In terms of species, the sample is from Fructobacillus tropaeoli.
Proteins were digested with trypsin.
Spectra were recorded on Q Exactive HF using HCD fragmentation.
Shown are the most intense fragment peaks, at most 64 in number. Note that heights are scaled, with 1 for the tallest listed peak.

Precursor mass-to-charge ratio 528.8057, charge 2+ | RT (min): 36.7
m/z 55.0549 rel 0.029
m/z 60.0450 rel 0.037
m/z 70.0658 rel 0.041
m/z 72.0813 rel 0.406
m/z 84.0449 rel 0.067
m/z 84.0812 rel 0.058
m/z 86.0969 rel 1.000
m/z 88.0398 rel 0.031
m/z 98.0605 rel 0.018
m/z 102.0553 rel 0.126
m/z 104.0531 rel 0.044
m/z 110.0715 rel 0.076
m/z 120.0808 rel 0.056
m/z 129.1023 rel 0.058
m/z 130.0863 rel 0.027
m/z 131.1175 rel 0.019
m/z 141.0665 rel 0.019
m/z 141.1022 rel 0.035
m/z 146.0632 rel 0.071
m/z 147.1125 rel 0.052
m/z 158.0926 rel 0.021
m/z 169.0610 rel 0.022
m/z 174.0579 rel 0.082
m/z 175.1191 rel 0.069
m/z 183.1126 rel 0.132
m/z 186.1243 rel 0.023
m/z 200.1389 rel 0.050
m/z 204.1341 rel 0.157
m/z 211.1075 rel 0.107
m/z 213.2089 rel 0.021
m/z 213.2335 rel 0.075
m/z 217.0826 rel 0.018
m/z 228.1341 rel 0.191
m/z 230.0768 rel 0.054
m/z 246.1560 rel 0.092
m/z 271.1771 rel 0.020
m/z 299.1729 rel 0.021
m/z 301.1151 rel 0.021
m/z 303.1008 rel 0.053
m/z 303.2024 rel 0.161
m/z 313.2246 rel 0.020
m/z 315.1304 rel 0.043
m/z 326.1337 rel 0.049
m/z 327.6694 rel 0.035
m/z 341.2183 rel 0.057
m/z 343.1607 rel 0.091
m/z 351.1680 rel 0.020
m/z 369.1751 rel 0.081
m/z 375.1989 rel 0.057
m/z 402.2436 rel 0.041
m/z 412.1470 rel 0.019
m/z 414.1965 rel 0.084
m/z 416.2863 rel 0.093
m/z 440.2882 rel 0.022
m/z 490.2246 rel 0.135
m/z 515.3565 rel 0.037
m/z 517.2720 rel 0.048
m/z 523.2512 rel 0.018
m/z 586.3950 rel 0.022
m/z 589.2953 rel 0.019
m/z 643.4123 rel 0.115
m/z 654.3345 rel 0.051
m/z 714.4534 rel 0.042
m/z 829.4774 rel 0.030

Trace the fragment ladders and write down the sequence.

Precursor m/z 528.8057, charge 2+, neutral mass 1055.597 Da.

y ions in order from the C-terminus, measured from water plus a proton (19.018):
y1 147.1125: +128.0947 = K
y2 204.1341: +57.0216 = G
y3 303.2024: +99.0683 = V
y4 416.2863: +113.0839 = L/I
y5 515.3565: +99.0702 = V
y6 586.3950: +71.0385 = A
y7 643.4123: +57.0173 = G
y8 714.4534: +71.0411 = A
y9 829.4774: +115.0240 = D
Beyond the last y ion, up to the whole peptide (MH+): 227.13 = a mass that would fit A + R, or L/I + N, or Q + V

b series, reading in from the N-terminus, initial value a proton (1.007):
b2 228.1341: +227.1268 = a mass that would fit A + R, or L/I + N, or Q + V
b3 343.1607: +115.0266 = D
b4 414.1965: +71.0358 = A

What the steps support is [227.1268 Da]DAGAVLVGK; they leave the rest open. Leu and Ile weigh the same, so both are written L.

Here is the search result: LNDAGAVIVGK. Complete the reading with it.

227.1268: LN, 227.127 by calculation
Peptide mass: 1055.598 Da (calculated).

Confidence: 99%
Annotated peaks: 86.0969 [immonium L/I], 72.0813 [immonium V], 228.1341 [b2], 303.2024 [y3], 204.1341 [y2], 643.4123 [y7], 211.1075 [b2-NH3], 416.2863 [y4], 343.1607 [b3], 414.1965 [b4], 129.1023 [y1-H2O], 84.0812 [immonium K-NH3], 341.2183 [internal GAVI], 230.0768 [internal ND], 147.1125 [y1], 200.1389 [a2], 326.1337 [b3-NH3], 315.1304 [internal DAGA], 714.4534 [y8], 515.3565 [y5], 88.0398 [immonium D], 829.4774 [y9], 130.0863 [y1-NH3], 186.1243 [y2-H2O], 586.3950 [y6], 299.1729 [internal AGAV], 301.1151 [internal NDA]